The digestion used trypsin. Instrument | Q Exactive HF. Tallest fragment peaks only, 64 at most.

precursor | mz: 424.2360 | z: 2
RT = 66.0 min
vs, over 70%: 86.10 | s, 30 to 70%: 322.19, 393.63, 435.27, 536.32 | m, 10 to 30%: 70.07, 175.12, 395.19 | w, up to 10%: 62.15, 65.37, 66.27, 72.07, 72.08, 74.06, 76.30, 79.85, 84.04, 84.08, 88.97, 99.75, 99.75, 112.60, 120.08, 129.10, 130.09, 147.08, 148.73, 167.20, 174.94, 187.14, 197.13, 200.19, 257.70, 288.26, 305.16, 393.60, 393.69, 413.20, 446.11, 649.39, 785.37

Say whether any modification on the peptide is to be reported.
Yes. Modification entry: cyclisation to pyroglutamate on the N-terminus.

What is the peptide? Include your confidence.
(-17.03)-QSLTIFR (confidence 99%)

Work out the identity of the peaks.
y1 175.12; y2 322.19; y3 435.27; y4 536.32; b4 413.20; y2-NH3 305.16; b4-H2O 395.19; a1 84.04; imm T 74.06; imm L/I 86.10; imm F 120.08